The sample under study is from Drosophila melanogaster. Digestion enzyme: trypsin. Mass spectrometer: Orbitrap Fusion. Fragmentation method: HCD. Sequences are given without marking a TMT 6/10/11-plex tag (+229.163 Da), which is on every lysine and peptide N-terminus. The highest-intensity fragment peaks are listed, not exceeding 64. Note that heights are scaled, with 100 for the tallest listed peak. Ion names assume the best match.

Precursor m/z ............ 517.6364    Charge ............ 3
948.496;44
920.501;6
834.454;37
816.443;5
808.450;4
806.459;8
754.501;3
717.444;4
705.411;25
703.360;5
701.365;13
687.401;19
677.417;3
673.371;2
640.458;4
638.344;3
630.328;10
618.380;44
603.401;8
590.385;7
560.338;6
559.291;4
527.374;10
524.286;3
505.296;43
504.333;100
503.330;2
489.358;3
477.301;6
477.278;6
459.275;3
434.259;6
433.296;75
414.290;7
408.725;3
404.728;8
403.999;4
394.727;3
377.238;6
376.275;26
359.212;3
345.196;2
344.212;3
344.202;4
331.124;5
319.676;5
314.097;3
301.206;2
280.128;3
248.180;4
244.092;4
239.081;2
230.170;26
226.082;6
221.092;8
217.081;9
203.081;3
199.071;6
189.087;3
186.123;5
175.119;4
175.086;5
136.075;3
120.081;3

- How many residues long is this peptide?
  Length: 11 residues.

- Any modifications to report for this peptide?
  No, nothing to report.

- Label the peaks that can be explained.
  m/z 376.275: y1 +K
m/z 433.296: y2 +G
m/z 504.333: y3 +A
m/z 603.401: y4 +V
m/z 717.444: y5 +N
m/z 377.238: b1 +F
m/z 434.259: b2 +G
m/z 505.296: b3 +A
m/z 618.380: b4 +L
m/z 705.411: b5 +S
m/z 834.454: b6 +E
m/z 948.496: b7 +N
m/z 687.401: b5-18
m/z 816.443: b6-18
m/z 477.301: a3
m/z 590.385: a4
m/z 677.417: a5
m/z 806.459: a6
m/z 920.501: a7
m/z 189.087: int(SE-28)
m/z 199.071: int(SE-18)
m/z 217.081: int(SE)
m/z 226.082: int(EN-18)
m/z 244.092: int(EN)
m/z 331.124: int(SEN)
m/z 120.081: F immonium
m/z 230.170: intact tag

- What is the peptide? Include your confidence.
  FGALSENVAGK
Certainty: secure
Competing matches: nothing close

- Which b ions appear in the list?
  b1, b2, b3, b4, b5, b6 and b7.

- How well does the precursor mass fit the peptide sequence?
  The calculated m/z equals 517.6363; accordingly, the error equals +0.2 ppm.

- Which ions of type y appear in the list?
  y1, y2, y3, y4 and y5.

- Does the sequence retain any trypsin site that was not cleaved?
  None.